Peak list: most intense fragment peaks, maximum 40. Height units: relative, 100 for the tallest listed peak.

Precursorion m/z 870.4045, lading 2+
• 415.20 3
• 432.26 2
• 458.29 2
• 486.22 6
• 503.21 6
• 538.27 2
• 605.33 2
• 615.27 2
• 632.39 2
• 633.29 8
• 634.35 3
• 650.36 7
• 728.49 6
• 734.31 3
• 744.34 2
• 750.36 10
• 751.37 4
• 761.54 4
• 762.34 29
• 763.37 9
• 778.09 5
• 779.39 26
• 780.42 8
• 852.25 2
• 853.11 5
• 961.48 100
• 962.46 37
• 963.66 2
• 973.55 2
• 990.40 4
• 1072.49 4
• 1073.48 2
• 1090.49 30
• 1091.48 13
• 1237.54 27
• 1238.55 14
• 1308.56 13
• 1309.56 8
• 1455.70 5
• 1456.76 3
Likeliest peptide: ANVFAFEPNPDTFDR
Probability correct: 99%
Modified residues: none | Elemental formula: C79H110N20O25 | Calculated monoisotopic mass: 1738.7951 Da | Precursor mass error: -0.4 ppm | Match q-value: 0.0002 | Protein: Hexuronic acid methyltransferase AglP (aglP, D4GYG5) | Residues: 88-102 | Taxon: Haloferax volcanii | Order not fixed by the main ion series: A1-N2, P8-N9, P10-D11, T12-R15
Assignments:
* 415.20 = b4-NH3
* 432.26 = b4
* 486.22 = b5-NH3
* 503.21 = b5
* 538.27 = y4
* 632.39 = b6-H2O
* 633.29 = b6-NH3
* 634.35 = b6-NH3 M+1
* 650.36 = b6
* 728.49 = y12²⁺
* 750.36 = y6
* 762.34 = b7-NH3
* 763.37 = b7-NH3 M+1
* 778.09 = y13²⁺
* 779.39 = b7
* 780.42 = b7 M+1
* 961.48 = y8
* 962.46 = y8 M+1
* 973.55 = b9-NH3
* 990.40 = b9
* 1072.49 = y9-H2O
* 1090.49 = y9
* 1091.48 = y9 M+1
* 1237.54 = y10
* 1238.55 = y10 M+1
* 1308.56 = y11
* 1309.56 = y11 M+1
* 1455.70 = y12
* 1456.76 = y12 M+1

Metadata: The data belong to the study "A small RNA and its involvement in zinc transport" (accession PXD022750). Sample origin: Haloferax volcanii. Experimental condition: strain: H66; genotype: wild type; material: cells; extract: cytosolic fraction; medium: Hv-Ca medium with uracil; time: exponential phase (OD650 0.6-0.74). The proteins underwent trypsin digestion. The measurements used LTQ Orbitrap Velos as the mass spectrometer and CID for fragmentation. Fragment tolerance: 0.5 m/z.